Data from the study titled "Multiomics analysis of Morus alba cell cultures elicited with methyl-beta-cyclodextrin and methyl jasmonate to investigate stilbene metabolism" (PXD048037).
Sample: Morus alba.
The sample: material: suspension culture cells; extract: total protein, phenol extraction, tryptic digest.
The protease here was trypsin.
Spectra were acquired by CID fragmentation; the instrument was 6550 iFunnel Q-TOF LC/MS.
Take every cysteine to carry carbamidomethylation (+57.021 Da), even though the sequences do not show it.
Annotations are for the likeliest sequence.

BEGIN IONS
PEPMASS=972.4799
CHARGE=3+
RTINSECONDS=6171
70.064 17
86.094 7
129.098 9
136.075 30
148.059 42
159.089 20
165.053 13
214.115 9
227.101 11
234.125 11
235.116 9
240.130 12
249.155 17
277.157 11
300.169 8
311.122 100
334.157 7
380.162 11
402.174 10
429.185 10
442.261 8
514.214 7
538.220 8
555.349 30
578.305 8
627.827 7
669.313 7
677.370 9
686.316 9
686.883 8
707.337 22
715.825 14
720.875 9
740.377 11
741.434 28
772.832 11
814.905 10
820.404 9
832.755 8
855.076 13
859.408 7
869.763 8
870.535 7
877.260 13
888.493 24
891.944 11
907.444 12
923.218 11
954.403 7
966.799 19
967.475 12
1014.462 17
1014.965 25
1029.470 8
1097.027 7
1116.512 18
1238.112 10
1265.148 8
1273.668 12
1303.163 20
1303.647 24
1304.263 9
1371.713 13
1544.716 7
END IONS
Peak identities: imm P at 70.064; imm L/I at 86.094; imm Y at 136.075; y1 at 148.059; internal-PE at 227.101; internal-HP at 235.116; b2-H2O at 240.130; internal-LW at 300.169; y2 at 311.122; internal-WQS at 402.174; internal-NWQ at 429.185; b4 at 442.261; b5 at 555.349; b11-H2O++ at 627.827; b12-H2O++ at 677.370; y5 at 707.337; y11++ at 715.825; b6 at 741.434; b7 at 888.493; b15-NH3++ at 891.944; p-NH3+++ at 966.799; y17++ at 1014.462; y17++ iso1 at 1014.965; y8 at 1029.470; y9 at 1116.512; b21-NH3++ at 1238.112; b22++ at 1303.163; b12 at 1371.713; y12 at 1544.716
Interpretation: KEIALWFPEGTVNWQSNAHPWIYE 0.90
Formula: C139H191N33O37; Mass error: +3.4 ppm; Explained intensity: 60%; Order not shown by the fragments: K1-A4, P8-V12, W14-Q15, N17-H19, P20-I22